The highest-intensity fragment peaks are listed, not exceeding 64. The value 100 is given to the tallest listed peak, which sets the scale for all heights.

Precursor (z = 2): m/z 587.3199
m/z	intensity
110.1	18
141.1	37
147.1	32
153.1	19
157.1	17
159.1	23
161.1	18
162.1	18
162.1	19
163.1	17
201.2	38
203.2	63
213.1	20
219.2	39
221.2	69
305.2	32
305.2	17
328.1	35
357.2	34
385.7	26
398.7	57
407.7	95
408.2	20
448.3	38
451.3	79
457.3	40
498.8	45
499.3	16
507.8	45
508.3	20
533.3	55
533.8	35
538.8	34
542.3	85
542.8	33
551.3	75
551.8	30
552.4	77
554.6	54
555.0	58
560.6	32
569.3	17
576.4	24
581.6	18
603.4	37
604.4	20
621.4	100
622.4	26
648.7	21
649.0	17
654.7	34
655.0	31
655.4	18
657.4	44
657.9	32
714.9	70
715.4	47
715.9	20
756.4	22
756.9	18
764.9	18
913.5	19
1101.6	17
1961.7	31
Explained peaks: no ion series assigned
Top hit: no confident match
Neutral mass: 1172.625 Da

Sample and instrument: The sample derives from Phaeodactylum tricornutum. Conditions of this sample: material: cells; fraction: fraction 2. The experiment used LTQ Orbitrap Velos as its mass spectrometer. Fragment m/z values are accurate only to about 0.5.